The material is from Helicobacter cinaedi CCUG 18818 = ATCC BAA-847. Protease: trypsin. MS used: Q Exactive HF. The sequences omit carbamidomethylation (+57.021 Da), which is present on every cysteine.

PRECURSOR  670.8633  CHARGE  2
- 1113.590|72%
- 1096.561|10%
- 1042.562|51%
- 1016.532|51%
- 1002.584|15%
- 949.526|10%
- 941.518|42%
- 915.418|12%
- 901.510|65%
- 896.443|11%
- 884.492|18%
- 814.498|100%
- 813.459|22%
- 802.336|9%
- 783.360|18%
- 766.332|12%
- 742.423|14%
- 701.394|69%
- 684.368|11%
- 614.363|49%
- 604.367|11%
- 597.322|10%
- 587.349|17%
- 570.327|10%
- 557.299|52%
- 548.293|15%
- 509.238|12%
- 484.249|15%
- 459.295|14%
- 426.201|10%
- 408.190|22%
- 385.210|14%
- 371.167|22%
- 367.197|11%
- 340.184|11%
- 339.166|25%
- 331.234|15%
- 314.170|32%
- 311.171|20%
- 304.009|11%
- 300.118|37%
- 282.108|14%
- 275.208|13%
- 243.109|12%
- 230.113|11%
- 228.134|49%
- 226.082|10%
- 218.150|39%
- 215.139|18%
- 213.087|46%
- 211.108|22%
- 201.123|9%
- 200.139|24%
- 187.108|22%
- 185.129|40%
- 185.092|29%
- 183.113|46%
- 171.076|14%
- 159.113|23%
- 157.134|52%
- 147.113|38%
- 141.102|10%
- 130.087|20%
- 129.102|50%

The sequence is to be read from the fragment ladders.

Charge 2+ and m/z 670.8633 put the neutral mass of the precursor at 1339.712 Da.

For the y series, read from the C-terminus and start from water plus a proton (19.018):
y1 147.113: +128.095 = K
y2 218.150: +71.037 = A
y3 331.234: +113.084 = L/I
y4 459.295: +128.061 = Q
y5 587.349: +128.054 = Q
y6 701.394: +114.045 = N
y8 901.510: +200.116 = a gap, perhaps L/I + S, or T + V
y9 1016.532: +115.022 = D
y10 1113.590: +97.058 = P
From the final y ion to the whole peptide (MH+): 227.13 = a gap, perhaps A + R, or L/I + N, or Q + V

Sequence with mass gaps: {227.13}PD{200.116}NQQLAK. Read L as L or I.

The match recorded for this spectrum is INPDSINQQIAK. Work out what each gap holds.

227.13 Da is IN, whose residues add up to 227.127.
200.116 Da is SI, whose residues add up to 200.116.
Peptide mass: 1339.710 Da (calculated).

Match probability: 0.99
Assigned peaks: 147.11 -> y1; 218.15 -> y2; 331.23 -> y3; 459.30 -> y4; 587.35 -> y5; 701.39 -> y6; 901.51 -> y8; 1016.53 -> y9; 1113.59 -> y10; 557.30 -> y10^2; 228.13 -> b2; 129.10 -> y1-H2O; 130.09 -> y1-NH3; 201.12 -> y2-NH3; 570.33 -> y5-NH3; 684.37 -> y6-NH3; 884.49 -> y8-NH3; 1096.56 -> y10-NH3; 548.29 -> y10-H2O^2; 211.11 -> b2-NH3; 509.24 -> b5-H2O; 200.14 -> a2; 282.11 -> int(PDS-H2O); 300.12 -> int(PDS); 371.17 -> int(NQQ); 484.25 -> int(INQQ)